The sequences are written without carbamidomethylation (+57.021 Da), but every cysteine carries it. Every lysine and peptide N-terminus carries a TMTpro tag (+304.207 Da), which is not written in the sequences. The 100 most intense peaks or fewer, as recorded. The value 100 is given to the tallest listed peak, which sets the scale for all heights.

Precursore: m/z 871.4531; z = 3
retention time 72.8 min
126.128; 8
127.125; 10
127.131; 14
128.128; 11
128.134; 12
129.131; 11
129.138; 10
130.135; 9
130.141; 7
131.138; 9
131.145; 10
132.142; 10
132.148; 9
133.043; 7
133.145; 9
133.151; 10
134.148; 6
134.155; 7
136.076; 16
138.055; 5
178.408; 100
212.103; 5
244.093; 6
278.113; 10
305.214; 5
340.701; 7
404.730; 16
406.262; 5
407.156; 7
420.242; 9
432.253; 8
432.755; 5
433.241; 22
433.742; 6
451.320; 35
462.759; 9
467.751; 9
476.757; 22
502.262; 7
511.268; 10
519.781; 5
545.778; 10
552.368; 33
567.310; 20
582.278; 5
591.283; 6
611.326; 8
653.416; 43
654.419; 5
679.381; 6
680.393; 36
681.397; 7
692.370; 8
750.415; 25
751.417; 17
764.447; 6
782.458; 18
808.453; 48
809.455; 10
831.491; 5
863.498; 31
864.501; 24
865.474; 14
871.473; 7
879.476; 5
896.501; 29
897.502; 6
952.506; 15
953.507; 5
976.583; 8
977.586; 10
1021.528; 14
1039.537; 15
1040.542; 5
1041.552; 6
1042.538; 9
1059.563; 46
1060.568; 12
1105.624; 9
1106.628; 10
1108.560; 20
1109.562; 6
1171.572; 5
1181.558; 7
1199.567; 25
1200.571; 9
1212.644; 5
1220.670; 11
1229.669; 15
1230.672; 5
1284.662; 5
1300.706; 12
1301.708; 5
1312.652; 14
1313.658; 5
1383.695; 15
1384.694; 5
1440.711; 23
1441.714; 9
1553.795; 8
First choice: DFLQGSSCIAGIYNETTK [high]
Formula: C102[13C]14H184N24[15N]4O37S; Calculated monoisotopic mass: 2611.3449 Da; Species: Homo sapiens
Explained peaks:
y1: 451.320
y2: 552.368
y3: 653.416
y4: 782.458
y5: 896.501
y6: 1059.563
y8: 1229.669
y9: 1300.706
b1: 420.242
b2: 567.310
b3: 680.393
b4: 808.453
b5: 865.474
b6: 952.506
b7: 1039.537
b8: 1199.567
b9: 1312.652
b10: 1383.695
b11: 1440.711
b12: 1553.795
y4-H2O: 764.447
y5-NH3: 879.476
y6-H2O: 1041.552
y6-NH3: 1042.538
y8-NH3: 1212.644
b7-H2O: 1021.528
b8-H2O: 1181.558
a8: 1171.572
a9: 1284.662
internal NE: 244.093
internal YN: 278.113
internal YNE: 407.156
C(cam) immonium: 133.043
Y immonium: 136.076
intact tag: 305.214
tag reporter: 126.128
tag reporter: 127.125
tag reporter: 127.131
tag reporter: 128.128
tag reporter: 128.134
tag reporter: 129.131
tag reporter: 129.138
tag reporter: 130.135
tag reporter: 130.141
tag reporter: 131.138
tag reporter: 131.145
tag reporter: 132.142
tag reporter: 132.148
tag reporter: 133.145
tag reporter: 133.151
tag reporter: 134.148
tag reporter: 134.155
y3 M+1: 654.419
b3 M+1: 681.397
b4 M+1: 809.455
y5 M+1: 897.502
b6 M+1: 953.507
b7 M+1: 1040.542
y6 M+1: 1060.568
b8 M+1: 1200.571
y8 M+1: 1230.672
y9 M+1: 1301.708
b9 M+1: 1313.658
b10 M+1: 1384.694
b11 M+1: 1441.714

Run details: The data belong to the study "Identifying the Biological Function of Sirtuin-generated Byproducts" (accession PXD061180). Sample species: Homo sapiens. The protein sample was treated with trypsin for digestion. For these measurements the instrument was Orbitrap Fusion Lumos and fragmentation was done by HCD.